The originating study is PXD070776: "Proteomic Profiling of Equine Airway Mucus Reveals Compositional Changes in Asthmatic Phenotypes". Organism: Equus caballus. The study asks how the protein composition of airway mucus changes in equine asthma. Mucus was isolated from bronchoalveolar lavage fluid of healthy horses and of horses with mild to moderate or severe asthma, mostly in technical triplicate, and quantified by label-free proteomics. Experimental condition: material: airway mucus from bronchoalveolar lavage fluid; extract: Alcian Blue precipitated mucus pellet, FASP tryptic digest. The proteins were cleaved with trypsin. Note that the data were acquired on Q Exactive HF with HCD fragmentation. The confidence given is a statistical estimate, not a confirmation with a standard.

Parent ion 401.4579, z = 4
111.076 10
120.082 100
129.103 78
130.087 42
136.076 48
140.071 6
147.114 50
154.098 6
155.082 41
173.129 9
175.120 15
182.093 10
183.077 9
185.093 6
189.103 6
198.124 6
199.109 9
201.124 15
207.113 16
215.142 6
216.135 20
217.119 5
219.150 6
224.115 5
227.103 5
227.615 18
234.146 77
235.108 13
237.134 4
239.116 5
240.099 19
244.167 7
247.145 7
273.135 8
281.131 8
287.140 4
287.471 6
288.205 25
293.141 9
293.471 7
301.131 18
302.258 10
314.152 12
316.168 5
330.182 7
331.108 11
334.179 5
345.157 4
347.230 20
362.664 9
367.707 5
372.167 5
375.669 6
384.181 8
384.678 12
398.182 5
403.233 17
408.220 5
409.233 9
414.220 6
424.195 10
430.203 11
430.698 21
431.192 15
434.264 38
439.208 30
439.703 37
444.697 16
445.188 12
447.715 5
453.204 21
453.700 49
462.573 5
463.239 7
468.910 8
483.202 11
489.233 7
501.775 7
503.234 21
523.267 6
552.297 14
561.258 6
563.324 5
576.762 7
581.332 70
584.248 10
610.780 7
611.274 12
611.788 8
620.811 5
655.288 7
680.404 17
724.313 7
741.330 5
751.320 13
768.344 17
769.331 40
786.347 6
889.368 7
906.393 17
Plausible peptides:
1. QAYHTANHVFSLSK - 0.99
Mods: none; Chemical formula: C72H107N21O21; Theoretical neutral mass: 1601.7950 Da; Error: +4.6 ppm; From protein: Alpha-2-macroglobulin (A2M, F6QAD8); Precursor neutral mass: 1601.802 Da
Assignments: 120.082 is F immonium; 129.103 is y1-H2O; 130.087 is y1-NH3; 136.076 is Y immonium; 147.114 is y1; 173.129 is internal-SL-CO; 182.093 is b2-H2O; 183.077 is b2-NH3; 201.124 is internal-SL; 207.113 is internal-AY-CO; 216.135 is y2-H2O; 217.119 is y2-NH3; 219.150 is internal-VF-CO; 234.146 is y2; 235.108 is internal-AY; 237.134 is internal-HV; 239.116 is internal-HT; 247.145 is internal-VF; 273.135 is internal-YH-CO; 301.131 is internal-YH; 316.168 is internal-VFS-H2O; 334.179 is internal-VFS; 345.157 is b3-H2O; 347.230 is y3; 372.167 is internal-AYH; 384.678 is b7-H2O(2+); 409.233 is y7(2+); 414.220 is y11(3+); 424.195 is internal-HTAN; 434.264 is y4; 453.204 is b8-H2O(2+); 453.700 is b8-NH3(2+); 483.202 is b4-NH3; 501.775 is y9(2+); 503.234 is b9-NH3(2+); 552.297 is y10(2+); 563.324 is y5-H2O; 576.762 is b10-NH3(2+); 581.332 is y5; 584.248 is b5-NH3; 655.288 is b6-NH3; 680.404 is y6; 768.344 is b7-H2O; 769.331 is b7-NH3; 786.347 is b7; 906.393 is b8-NH3